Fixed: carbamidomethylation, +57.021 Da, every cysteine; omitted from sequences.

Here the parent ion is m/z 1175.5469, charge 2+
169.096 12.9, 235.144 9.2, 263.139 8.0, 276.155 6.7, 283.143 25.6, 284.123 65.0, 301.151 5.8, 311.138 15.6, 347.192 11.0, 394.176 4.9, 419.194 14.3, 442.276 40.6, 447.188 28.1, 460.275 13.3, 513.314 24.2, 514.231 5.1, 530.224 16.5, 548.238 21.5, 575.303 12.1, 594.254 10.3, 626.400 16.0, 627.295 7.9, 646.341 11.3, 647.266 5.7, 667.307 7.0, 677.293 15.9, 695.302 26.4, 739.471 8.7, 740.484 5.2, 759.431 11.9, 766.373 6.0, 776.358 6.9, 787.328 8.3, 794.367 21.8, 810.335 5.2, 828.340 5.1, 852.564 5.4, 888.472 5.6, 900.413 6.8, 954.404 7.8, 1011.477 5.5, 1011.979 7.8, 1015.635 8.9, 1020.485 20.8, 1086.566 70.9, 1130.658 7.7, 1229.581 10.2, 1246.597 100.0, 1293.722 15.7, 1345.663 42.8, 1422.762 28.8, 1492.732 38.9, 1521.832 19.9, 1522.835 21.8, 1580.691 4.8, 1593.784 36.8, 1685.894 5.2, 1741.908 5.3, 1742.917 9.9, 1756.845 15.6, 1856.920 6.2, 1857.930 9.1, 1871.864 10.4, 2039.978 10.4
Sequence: FYPADYTFVCPTELADLAEK (confidence 99%)
Explained intensity: 62%; Bonds covered: 15 of 19; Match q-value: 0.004; Source protein: Alkyl hydroperoxide reductase C (ahpC1, O66779); Location: 56-75; Neutral mass: 2349.079 Da
Fragment annotation:
169.096 int. PA
276.155 y(2)
283.143 a(2)
284.123 int. PAD
311.138 b(2)
347.192 y(3)
447.188 int. YPAD
460.275 y(4)
548.238 int. PADYT
575.303 y(5)
594.254 b(5)
627.295 int. PTELAD
646.341 y(6)
695.302 int. PADYTF
759.431 y(7)
888.472 y(8)
1011.477 y(18)-H2O^2
1011.979 y(18)-NH3^2
1020.485 y(18)^2
1086.566 y(10)
1229.581 y(11)-NH3
1246.597 y(11)
1345.663 y(12)
1492.732 y(13)
1593.784 y(14)
1756.845 y(15)
1871.864 y(16)
2039.978 y(18)

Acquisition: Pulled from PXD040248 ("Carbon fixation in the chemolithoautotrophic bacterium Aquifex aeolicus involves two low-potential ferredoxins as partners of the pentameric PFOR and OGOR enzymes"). Species: Aquifex aeolicus. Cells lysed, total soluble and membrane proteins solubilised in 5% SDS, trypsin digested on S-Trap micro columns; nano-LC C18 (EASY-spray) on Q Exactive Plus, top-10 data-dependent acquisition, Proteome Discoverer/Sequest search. Sample details: strain: VF5; material: cells; medium: SME mineral medium with H2/CO2 and thiosulfate; time: late exponential phase; extract: soluble fraction. Cleavage enzyme: trypsin. Fragmentation used: HCD.